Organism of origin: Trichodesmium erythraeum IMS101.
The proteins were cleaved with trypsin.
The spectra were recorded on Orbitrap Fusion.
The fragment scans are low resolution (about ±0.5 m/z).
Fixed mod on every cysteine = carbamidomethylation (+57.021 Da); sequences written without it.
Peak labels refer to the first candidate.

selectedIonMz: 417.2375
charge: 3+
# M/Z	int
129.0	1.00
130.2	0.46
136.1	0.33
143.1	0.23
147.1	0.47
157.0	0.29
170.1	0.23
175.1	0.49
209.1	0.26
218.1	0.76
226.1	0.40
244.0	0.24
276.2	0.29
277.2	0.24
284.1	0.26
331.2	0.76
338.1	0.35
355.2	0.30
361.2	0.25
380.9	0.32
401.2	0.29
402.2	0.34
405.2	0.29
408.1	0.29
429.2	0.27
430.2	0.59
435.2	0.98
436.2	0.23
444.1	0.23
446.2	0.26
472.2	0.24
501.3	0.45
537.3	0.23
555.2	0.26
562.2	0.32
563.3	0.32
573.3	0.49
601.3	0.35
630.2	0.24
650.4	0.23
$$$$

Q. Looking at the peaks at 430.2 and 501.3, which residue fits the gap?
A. It works out to 71.1, which fits alanine (A) (residue mass 71.0).

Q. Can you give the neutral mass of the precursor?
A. 1248.691 Da. Working: subtract the proton mass 1.00728 from the m/z, then multiply by 3.

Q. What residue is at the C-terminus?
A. Lysine, written K.

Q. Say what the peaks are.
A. 147.1 y1, 218.1 y2, 331.2 y3, 430.2 y4, 501.3 y5, 650.4 b5

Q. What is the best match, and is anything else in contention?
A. MDKFQVAVIAK
P(correct): 99%